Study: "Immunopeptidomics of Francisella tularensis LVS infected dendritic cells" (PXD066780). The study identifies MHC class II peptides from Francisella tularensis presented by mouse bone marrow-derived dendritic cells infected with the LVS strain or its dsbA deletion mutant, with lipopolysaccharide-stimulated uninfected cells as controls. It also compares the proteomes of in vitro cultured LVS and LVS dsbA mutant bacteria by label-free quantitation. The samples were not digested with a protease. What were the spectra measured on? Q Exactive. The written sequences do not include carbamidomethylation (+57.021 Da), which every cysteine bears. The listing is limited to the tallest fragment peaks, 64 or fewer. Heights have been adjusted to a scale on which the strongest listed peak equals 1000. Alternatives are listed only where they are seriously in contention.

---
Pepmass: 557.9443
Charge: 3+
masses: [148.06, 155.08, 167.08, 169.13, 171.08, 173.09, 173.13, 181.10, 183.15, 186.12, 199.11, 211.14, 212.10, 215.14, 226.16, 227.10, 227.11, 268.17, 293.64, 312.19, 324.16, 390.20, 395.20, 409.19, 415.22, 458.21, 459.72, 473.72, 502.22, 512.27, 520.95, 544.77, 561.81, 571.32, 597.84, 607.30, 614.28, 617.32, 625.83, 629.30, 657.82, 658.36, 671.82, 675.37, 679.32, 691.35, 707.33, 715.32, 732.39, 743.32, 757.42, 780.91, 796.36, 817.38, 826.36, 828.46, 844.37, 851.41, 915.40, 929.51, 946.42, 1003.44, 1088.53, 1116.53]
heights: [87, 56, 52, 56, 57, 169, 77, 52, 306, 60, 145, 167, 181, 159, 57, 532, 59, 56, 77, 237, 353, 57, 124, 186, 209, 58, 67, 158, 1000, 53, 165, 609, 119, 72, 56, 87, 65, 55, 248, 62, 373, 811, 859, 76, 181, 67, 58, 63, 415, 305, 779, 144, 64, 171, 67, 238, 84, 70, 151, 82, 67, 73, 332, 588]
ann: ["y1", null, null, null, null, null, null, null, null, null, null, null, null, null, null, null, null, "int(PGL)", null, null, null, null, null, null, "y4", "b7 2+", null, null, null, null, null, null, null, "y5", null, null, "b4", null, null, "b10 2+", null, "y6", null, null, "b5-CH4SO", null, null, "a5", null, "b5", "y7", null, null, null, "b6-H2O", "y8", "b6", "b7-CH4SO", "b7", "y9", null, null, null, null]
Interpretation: M[Oxidation]RYFETAVSRPGLE
Est. probability: 99%
Close rivals: none
Molecular formula: C73H114N20O23S; Calculated mass: 1670.8086 Da; Bond coverage: 8 of 13; Source protein: H-2 class I histocompatibility antigen, D-B alpha chain (H2-D1, P01899); Residues: 29-42; Residues the ladder does not order: M1-F4, P11-L13